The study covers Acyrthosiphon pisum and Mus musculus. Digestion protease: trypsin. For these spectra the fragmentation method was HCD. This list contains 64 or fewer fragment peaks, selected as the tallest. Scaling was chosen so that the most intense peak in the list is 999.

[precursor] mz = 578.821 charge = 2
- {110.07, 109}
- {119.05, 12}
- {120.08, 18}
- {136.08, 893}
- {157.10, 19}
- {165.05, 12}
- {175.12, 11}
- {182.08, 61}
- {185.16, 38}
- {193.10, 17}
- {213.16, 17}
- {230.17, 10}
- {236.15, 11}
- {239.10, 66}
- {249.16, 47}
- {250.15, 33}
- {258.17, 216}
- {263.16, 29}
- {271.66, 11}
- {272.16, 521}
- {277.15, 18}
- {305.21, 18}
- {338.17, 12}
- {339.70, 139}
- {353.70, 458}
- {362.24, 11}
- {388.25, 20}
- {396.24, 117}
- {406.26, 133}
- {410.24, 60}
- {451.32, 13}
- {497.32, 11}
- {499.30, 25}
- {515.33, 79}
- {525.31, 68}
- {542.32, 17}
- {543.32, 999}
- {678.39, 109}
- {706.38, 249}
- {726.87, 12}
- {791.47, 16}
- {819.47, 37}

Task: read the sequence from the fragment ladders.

The uncharged mass of the precursor at m/z 578.821 (2+) is 1155.627 Da.

The y series is read from the C-terminus and starts from water plus a proton (19.018):
y1 182.08: +163.06 = Y
y2 239.10: +57.02 = G
y3 338.17: +99.07 = V
What remains between the final y ion and the whole peptide (MH+)? 818.46 = unidentified residues

b ions read from the N-terminal end; the starting point is a proton (1.007):
b1 406.26: +405.25 = T with the terminal +304.21
b2 543.32: +137.06 = H
b3 706.38: +163.06 = Y
b4 819.47: +113.09 = L/I
Taking water and the last b ion from MH+ leaves 319.15 = a gap, perhaps R + Y

Sequence matched: (+304.21)-THYIVGY (theoretical mass 1155.625 Da). Note that the steps do not separate L from I.

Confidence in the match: confident, 99%
Fragment matches: 543.32 b2; 136.08 Y immonium; 706.38 b3; 406.26 b1; 678.39 a3; 110.07 H immonium; 515.33 a2; 525.31 b2-18; 239.10 y2; 182.08 y1; 410.24 b4^2+; 249.16 internal-YI-28; 185.16 internal-IV-28; 819.47 b4; 157.10 internal-VG; 305.21 cleaved tag; 277.15 internal-YI; 213.16 internal-IV; 791.47 a4; 338.17 y3